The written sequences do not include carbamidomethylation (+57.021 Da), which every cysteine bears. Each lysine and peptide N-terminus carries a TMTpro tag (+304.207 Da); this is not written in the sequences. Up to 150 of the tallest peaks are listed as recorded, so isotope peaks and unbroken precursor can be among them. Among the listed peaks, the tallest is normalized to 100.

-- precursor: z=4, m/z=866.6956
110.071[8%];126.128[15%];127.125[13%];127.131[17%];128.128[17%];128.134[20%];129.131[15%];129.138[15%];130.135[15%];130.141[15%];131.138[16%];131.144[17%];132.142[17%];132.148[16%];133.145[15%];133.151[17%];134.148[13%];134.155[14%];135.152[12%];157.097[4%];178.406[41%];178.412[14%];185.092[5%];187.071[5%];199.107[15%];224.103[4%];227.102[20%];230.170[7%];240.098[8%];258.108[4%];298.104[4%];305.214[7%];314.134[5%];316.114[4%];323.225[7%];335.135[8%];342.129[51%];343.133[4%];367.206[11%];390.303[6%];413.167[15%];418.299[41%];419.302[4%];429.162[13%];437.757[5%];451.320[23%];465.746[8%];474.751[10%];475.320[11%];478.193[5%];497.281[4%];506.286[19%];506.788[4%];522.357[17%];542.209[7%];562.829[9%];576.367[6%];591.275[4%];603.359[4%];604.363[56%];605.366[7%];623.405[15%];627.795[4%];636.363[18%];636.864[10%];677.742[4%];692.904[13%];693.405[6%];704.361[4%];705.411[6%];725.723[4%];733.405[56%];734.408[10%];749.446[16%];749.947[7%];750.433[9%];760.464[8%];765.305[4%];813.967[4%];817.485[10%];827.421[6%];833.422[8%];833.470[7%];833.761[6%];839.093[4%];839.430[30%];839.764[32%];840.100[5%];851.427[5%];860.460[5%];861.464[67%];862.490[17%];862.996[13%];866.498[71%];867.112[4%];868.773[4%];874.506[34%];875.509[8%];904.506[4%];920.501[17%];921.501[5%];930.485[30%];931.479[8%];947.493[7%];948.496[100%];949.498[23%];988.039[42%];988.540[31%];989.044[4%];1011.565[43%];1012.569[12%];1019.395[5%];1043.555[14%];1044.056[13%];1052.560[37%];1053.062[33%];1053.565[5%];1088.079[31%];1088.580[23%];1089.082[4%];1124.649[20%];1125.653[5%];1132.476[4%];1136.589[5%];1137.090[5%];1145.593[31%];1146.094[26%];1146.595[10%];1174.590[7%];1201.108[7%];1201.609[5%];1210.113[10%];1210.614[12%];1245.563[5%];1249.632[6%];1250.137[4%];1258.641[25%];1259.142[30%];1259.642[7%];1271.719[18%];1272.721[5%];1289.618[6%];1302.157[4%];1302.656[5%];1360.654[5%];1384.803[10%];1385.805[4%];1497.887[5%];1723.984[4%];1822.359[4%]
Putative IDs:
- IGEEQSPEDAED(-h2o)GPPELLFIHGGHTAK | moderate, 80%
- IGEEQSPEDAE(-h2o)DGPPELLFIHGGHTAK | very low, 5%
- something else | very low, 15%
These differ only in where the modification sits.
Protein match: Histone-binding protein RBBP4 (RBBP4, Q09028)
Residues: 350-376
Protein's organism: Homo sapiens
Fragment annotation for the first candidate: 110.071 -> H immonium, 126.128 -> reporter, 127.125 -> reporter, 127.131 -> reporter, 128.128 -> reporter, 128.134 -> reporter, 129.131 -> reporter, 129.138 -> reporter, 130.135 -> reporter, 130.141 -> reporter, 131.138 -> reporter, 131.144 -> reporter, 132.142 -> reporter, 132.148 -> reporter, 133.145 -> reporter, 133.151 -> reporter, 134.148 -> reporter, 134.155 -> reporter, 135.152 -> reporter, 157.097 -> int SP-28, 185.092 -> int SP, 187.071 -> int GE, 199.107 -> int PE-28, 227.102 -> int PE, 240.098 -> int EQ-18, 258.108 -> int EQ, 298.104 -> int AED(-h2o), 305.214 -> tag ion, 314.134 -> int SPE, 316.114 -> int GEE, 342.129 -> int PED, 343.133 -> int PED iso1, 390.303 -> a1, 413.167 -> int PEDA, 418.299 -> b1, 419.302 -> b1 iso1, 429.162 -> int SPED, 437.757 -> y6^2+, 451.320 -> y1, 475.320 -> b2, 497.281 -> y7-18^2+, 506.286 -> y7^2+, 506.788 -> y7^2+ iso1, 522.357 -> y2, 542.209 -> int PEDAE, 562.829 -> y8^2+, 576.367 -> a3, 604.363 -> b3, 605.366 -> b3 iso1, 623.405 -> y3, 636.363 -> y9^2+, 636.864 -> y9^2+ iso1, 692.904 -> y10^2+, 693.405 -> y10^2+ iso1, 705.411 -> a4, 725.723 -> y18^3+, 733.405 -> b4, 734.408 -> b4 iso1, 749.446 -> y11^2+, 749.947 -> y11^2+ iso1, 760.464 -> y4, 813.967 -> y12^2+, 817.485 -> y5, 833.470 -> a5, 839.430 -> y21^3+, 839.764 -> y21^3+ iso1, 840.100 -> y21^3+ iso2, 861.464 -> b5, 862.490 -> y13^2+, 862.996 -> y13^2+ iso1, 874.506 -> y6, 875.509 -> y6 iso1, 920.501 -> a6, 921.501 -> a6 iso1, 930.485 -> b6-18, 948.496 -> b6, 949.498 -> b6 iso1, 988.039 -> y16^2+, 988.540 -> y16^2+ iso1, 989.044 -> y16^2+ iso2, 1011.565 -> y7, 1012.569 -> y7 iso1, 1043.555 -> y17-18^2+, 1044.056 -> y17-18^2+ iso1, 1052.560 -> y17^2+, 1053.062 -> y17^2+ iso1, 1053.565 -> y17^2+ iso2, 1088.079 -> y18^2+, 1088.580 -> y18^2+ iso1, 1089.082 -> y18^2+ iso2, 1124.649 -> y8, 1125.653 -> y8 iso1, 1136.589 -> y19-18^2+, 1137.090 -> y19-18^2+ iso1, 1145.593 -> y19^2+, 1146.094 -> y19^2+ iso1, 1146.595 -> a8, 1174.590 -> b8, 1201.108 -> y20-18^2+, 1201.609 -> y20-18^2+ iso1, 1210.113 -> y20^2+, 1210.614 -> y20^2+ iso1, 1249.632 -> y21-18^2+, 1250.137 -> y21-18^2+ iso1, 1258.641 -> y21^2+, 1259.142 -> y21^2+ iso1, 1259.642 -> y21^2+ iso2, 1271.719 -> y9, 1272.721 -> y9 iso1, 1289.618 -> b9, 1302.157 -> y22^2+, 1302.656 -> y22^2+ iso1, 1360.654 -> b10, 1384.803 -> y10, 1385.805 -> y10 iso1, 1497.887 -> y11, 1723.984 -> y13

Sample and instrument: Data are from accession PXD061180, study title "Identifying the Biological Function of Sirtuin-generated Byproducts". The sample was sourced from Homo sapiens. Sample details: strain: HCT116; material: cell lysate; extract: soluble fraction after 48-58 °C heat gradient; multiplexed treatments: water control, O-acetyl-ADP-ribose, ADP-ribose, nicotinamide, NAD, AMP (1 mM each). The sample was digested using trypsin. The instrument was Orbitrap Fusion Lumos, and the fragmentation method was HCD.